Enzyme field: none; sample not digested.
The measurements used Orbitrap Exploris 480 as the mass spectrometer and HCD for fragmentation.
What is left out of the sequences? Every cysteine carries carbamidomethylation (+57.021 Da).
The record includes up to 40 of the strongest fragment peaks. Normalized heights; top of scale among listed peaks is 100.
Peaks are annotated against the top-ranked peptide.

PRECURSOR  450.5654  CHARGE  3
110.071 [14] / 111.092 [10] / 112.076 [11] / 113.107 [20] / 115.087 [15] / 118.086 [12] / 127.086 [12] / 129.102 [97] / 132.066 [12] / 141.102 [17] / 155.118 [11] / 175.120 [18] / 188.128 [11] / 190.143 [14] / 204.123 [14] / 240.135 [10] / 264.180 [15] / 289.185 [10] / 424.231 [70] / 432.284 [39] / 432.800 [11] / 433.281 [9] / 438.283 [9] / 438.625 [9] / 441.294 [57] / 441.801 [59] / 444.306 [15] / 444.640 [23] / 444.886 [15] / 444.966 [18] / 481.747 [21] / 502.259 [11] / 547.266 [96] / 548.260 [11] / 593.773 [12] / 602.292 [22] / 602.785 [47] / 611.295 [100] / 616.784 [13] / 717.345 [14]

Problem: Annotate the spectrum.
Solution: {"y10(2+)": 611.30, "y9(2+)": 547.27, "y7(2+)": 424.23, "y10-NH3(2+)": 602.79, "y10-H2O(2+)": 602.29, "y8(2+)": 481.75, "y1": 175.12, "precursor-NH3(3+)": 444.89, "y6-NH3": 717.35, "y4-NH3": 502.26, "b2-NH3": 240.14}

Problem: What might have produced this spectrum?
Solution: KQMDLNTGRMR, 0.99

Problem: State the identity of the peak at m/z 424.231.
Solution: The peak at m/z 424.231 is the ion y7(2+), which here means the last 7 residues (LNTGRMR), charge 2+.

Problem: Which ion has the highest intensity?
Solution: The identity of the m/z 611.295 peak is y10(2+): the last 10 residues (QMDLNTGRMR), charge 2+.

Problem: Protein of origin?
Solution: Ribosome biogenesis protein BMS1 homolog (BMS1, Q14692), residues 418 to 428.

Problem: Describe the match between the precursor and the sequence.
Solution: The calculated m/z equals 450.5641; accordingly, the error equals +3.0 ppm.